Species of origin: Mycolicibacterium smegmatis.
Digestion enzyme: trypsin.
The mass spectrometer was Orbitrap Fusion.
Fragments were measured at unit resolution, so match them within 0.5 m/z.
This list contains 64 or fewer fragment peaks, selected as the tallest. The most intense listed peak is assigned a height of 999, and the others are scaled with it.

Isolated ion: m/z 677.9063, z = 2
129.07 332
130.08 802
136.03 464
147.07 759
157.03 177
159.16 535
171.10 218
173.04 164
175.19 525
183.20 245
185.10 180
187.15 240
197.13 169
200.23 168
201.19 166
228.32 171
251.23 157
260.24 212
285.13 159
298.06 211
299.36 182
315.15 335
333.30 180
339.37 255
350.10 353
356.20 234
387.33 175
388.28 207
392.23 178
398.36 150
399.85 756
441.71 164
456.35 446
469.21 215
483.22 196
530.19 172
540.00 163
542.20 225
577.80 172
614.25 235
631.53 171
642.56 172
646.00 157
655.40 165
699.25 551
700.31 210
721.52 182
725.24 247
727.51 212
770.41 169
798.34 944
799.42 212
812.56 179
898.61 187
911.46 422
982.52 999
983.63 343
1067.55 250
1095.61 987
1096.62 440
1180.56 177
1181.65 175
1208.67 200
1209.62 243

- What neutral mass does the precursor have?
  Neutral mass: 1353.798 Da; formula: (m/z − 1.00728) × 2.

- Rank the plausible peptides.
  RDDLQAVIALLK (confidence 99%)

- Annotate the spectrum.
  982.52	b9
1095.61	b10
798.34	b7
130.08	y1-NH3
147.07	y1
399.85	b7++
699.25	b6
456.35	b8++
1096.62	b10 M+1
911.46	b8
350.10	b6++
983.63	b9 M+1
129.07	a1 or y1-H2O
1067.55	a10
356.20	y3-NH3
727.51	y7
799.42	b7 M+1
260.24	y2
700.31	b6 M+1
1208.67	b11
483.22	b4-NH3
770.41	a7